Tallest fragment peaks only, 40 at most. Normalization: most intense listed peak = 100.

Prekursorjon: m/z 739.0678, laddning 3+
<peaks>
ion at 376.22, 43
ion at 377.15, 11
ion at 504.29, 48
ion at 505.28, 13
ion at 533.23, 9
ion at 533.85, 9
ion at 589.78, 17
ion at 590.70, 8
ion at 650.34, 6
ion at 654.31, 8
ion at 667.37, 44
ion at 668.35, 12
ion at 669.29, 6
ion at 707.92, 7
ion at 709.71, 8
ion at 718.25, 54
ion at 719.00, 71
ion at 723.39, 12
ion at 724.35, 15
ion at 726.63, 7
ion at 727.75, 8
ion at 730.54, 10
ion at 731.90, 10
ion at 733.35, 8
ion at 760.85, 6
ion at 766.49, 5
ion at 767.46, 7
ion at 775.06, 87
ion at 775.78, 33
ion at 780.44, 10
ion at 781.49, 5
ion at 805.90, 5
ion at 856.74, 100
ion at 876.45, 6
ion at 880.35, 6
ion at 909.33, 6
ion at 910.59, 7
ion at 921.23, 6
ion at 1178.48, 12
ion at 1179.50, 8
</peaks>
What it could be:
- (tmt)-C(cam)YVDINALQELYQK(tmt), very strong, 99%
Molecular formula: C94[13C]8H161N21[15N]2O29S
Calculated mass: 2214.1760 Da
Mass error: +2.5 ppm
Matched intensity: 66%
Bonds covered: 9 of 13
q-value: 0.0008
Protein match: Tetratricopeptide repeat protein 39C (Ttc39c, Q8VE09)
Residues: 169-182
Protein's organism: Mus musculus
Observed mass: 2214.182 Da
Order taken from the database: C1-D4, N6-A7
Fragment matches: b12++ (856.74); b11++ (775.06); b10++ (718.25); y2 (504.29); y3 (667.37); y1 (376.22); b8++ (589.78); y2 isotope (505.28); b8 (1178.48); y1 isotope (377.15); y4 (780.44); b7++ (533.23); b8 isotope (1179.50); b9++ (654.31); prec-H2O+++ (733.35); b4 (767.46); y3-NH3 (650.34); b5 (880.35); y4 isotope (781.49)

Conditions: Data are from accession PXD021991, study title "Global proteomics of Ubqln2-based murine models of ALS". Organisms in this study: Homo sapiens and Mus musculus. Conditions of this sample: material: hippocampus; tmt channels: Ubqln2 knockout and wild type littermates mixed; method: TMT10-plex SPS-MS3, Orbitrap Fusion; fraction: 1. Proteins were subjected to digestion with trypsin. The data were collected using CID fragmentation. Fragment masses are of low resolution, good to about 0.5 m/z.